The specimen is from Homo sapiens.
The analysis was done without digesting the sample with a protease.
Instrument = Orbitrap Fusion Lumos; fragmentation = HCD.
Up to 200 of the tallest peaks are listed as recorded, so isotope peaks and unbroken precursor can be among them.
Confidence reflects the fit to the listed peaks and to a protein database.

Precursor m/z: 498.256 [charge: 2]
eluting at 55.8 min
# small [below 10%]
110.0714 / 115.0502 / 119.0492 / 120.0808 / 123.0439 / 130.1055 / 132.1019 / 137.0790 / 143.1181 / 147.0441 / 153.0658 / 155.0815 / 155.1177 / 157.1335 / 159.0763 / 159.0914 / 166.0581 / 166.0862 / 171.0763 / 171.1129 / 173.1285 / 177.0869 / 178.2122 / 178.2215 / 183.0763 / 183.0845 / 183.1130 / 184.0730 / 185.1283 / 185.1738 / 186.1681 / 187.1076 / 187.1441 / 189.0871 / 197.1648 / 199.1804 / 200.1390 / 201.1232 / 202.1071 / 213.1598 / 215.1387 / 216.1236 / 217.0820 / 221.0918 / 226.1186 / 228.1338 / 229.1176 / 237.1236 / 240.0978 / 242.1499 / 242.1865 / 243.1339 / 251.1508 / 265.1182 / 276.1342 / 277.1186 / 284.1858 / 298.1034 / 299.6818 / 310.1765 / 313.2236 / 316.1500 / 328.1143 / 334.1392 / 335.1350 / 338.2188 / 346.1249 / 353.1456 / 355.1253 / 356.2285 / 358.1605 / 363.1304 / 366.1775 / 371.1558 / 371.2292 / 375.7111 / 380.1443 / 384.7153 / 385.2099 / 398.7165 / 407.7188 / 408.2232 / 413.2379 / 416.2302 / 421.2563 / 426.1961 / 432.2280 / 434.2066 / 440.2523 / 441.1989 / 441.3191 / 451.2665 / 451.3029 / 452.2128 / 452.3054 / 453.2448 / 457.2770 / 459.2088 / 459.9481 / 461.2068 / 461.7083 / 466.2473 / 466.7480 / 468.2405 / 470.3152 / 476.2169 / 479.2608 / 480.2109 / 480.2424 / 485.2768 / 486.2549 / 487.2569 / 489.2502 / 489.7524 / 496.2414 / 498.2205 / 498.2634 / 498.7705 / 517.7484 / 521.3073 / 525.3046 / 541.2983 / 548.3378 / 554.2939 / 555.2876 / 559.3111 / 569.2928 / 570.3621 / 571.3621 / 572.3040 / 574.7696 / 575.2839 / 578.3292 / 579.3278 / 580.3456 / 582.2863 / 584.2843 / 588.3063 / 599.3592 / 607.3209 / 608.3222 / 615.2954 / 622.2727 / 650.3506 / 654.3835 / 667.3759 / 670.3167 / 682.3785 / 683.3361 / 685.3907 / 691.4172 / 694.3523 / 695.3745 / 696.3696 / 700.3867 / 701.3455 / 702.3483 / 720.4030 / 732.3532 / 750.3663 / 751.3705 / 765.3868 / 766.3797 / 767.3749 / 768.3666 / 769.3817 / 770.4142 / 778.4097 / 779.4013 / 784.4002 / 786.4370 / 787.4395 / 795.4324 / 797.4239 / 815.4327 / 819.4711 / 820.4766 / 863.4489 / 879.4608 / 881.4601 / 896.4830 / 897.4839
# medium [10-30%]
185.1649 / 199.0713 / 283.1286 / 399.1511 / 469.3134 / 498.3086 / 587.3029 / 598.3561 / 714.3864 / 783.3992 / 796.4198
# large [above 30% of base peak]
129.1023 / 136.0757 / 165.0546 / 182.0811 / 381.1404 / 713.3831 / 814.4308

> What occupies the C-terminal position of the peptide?
Tyrosine, written Y.

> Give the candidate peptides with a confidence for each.
GGLKLEDTY
Confidence: 99%

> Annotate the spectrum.
b2 at 115.0502, imm Y at 136.0757, imm Y M+1 at 137.0790, int(GL-CO) at 143.1181, int(GL) at 171.1129, y1 at 182.0811, y1 M+1 at 183.0845, int(DT-CO) at 189.0871, int(DT-H2O) at 199.0713, a3 at 200.1390, int(LE-CO) at 215.1387, int(DT) at 217.0820, b3 at 228.1338, int(LK) at 242.1865, int(LE) at 243.1339, y2-H2O at 265.1182, y2 at 283.1286, b6++ at 299.6818, int(EDT-H2O) at 328.1143, b4-H2O at 338.2188, int(EDT) at 346.1249, b4 at 356.2285, int(LED) at 358.1605, int(KLE) at 371.2292, y3-H2O at 380.1443, b8-H2O++ at 398.7165, b8++ at 407.7188, b8++ M+1 at 408.2232, y7-H2O++ at 432.2280, a5 at 441.3191, b5-H2O at 451.3029, b5-H2O M+1 at 452.3054, int(LEDT) at 459.2088, b5 at 469.3134, b5 M+1 at 470.3152, int(KLED) at 486.2549, int(KLED) M+1 at 487.2569, p-H2O++ at 489.2502, p-H2O++ M+1 at 489.7524, a6 at 570.3621, a6 M+1 at 571.3621, b6-H2O at 580.3456, b6 at 598.3561, b6 M+1 at 599.3592, y5-H2O at 622.2727, a7 at 685.3907, b7-H2O at 695.3745, b7 at 713.3831, b7 M+1 at 714.3864, y6-H2O at 750.3663, y6-H2O M+1 at 751.3705, a8 at 786.4370, a8 M+1 at 787.4395, b8-H2O at 796.4198, b8-H2O M+1 at 797.4239, b8 at 814.4308, b8 M+1 at 815.4327, y7-H2O at 863.4489, y7 at 881.4601

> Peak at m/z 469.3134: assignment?
m/z 469.3134 is assigned as b5, that is, the first 5 residues (GGLKL), charge 1+.

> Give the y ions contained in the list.
y1, y2 and y7.

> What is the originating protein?
Hydroxymethylglutaryl-CoA synthase, mitochondrial (HMGCS2, P54868), residues 339 to 347.

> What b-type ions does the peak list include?
b2, b3, b4, b5, b6, b7 and b8.